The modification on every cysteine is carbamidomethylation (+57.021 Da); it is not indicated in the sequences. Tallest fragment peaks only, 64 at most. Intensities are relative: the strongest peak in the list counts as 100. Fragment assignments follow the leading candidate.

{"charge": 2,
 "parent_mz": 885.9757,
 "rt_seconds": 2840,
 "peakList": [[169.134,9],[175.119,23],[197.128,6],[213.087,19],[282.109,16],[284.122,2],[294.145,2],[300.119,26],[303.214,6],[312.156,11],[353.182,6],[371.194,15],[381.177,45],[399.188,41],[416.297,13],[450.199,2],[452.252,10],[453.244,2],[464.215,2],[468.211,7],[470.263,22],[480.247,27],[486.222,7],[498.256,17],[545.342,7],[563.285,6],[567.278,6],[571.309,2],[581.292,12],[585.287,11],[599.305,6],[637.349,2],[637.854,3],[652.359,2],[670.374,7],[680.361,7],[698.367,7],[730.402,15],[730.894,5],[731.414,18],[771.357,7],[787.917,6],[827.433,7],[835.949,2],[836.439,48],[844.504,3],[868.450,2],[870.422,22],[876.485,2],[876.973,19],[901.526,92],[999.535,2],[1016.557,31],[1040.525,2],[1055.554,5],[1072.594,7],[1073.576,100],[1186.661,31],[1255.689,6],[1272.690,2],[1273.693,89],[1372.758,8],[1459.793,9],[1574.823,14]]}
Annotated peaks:
- y1 +R, 175.119
- y2 +K, 303.214
- y3 +L, 416.297
- y4 +E, 545.342
- y5 +W, 731.414
- y6 +I, 844.504
- y7 +G, 901.526
- y8 +N(+0.98), 1016.557
- y9 +G, 1073.576
- y10 +L, 1186.661
- y11 +S, 1273.693
- y11²⁺, 637.349
- y12 +V, 1372.758
- y13 +S, 1459.793
- y13²⁺, 730.402
- y14 +D, 1574.823
- y14²⁺, 787.917
- y15²⁺ +P, 836.439
- b2 +VP, 197.128
- b3 +D, 312.156
- b4 +S, 399.188
- b5 +V, 498.256
- b6 +S, 585.287
- b7 +L, 698.367
- b9 +GN(+0.98), 870.422
- b11 +GI, 1040.525
- y8-NH3, 999.535
- y9-H2O, 1055.554
- y11-H2O, 1255.689
- y15-H2O²⁺, 827.433
- b3-H2O, 294.145
- b4-H2O, 381.177
- b5-H2O, 480.247
- b6-H2O, 567.278
- b7-H2O, 680.361
- a2, 169.134
- a4, 371.194
- a5, 470.263
- a7, 670.374
- precursor-H2O²⁺, 876.973
- int(PD), 213.087
- int(PDS-H2O), 282.109
- int(PDS), 300.119
- int(PDSVS), 486.222
- int(PDSVSL), 599.305
- y11²⁺ 13C, 637.854
Call: VPDSVSLGN(+0.98)GIWELKR 99%
Formula: C79H127N21O25
Calculated mass: 1769.9312 Da
Cleavages seen: 15 of 15
From protein: Cytoplasmic tyrosine-protein kinase BMX (BMX, P51813)
Organism: Homo sapiens
Neutral mass: 1769.937 Da
Order taken from the database: none

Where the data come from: Taxonomy: Homo sapiens. The peptides result from digestion with trypsin. Fragmentation type: HCD.